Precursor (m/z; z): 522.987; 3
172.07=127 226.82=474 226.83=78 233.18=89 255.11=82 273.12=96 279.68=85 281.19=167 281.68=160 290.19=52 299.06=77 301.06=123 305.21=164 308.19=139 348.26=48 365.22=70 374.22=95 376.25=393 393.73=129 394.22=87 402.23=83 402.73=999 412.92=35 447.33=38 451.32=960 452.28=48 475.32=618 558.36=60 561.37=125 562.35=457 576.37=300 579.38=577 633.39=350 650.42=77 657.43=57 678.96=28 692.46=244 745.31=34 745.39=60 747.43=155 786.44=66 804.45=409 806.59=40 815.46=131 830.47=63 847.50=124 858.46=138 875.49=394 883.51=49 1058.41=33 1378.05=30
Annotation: y1 +K(+304.21) = 451.32, y2 +Q = 579.38, y2^2 = 290.19, y3 +L = 692.46, b1 +(+304.21)-A = 376.25, b2 +V = 475.32, b3 +T = 576.37, b4 +G = 633.39, b5 +N = 747.43, b6 +G = 804.45, b7 +A = 875.49, y2-H2O = 561.37, y2-NH3 = 562.35, y2-NH3^2 = 281.68, b3-H2O = 558.36, b6-H2O = 786.44, b7-NH3 = 858.46, a1 = 348.26, a2 = 447.33, a7 = 847.50, internal GN = 172.07, internal TGN-H2O = 255.11, internal TGN = 273.12, tag ion = 305.21
ID: (+304.21)-AVTGNGALQK(+304.21) [firm]
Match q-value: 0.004 | Source protein: Outer membrane lipoprotein carrier protein (lolA, Q6MGT0) | Protein positions: 21-30 | Termini: one end was not made by the enzyme

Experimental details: The digestion used trypsin. Data were collected on Orbitrap Fusion Lumos.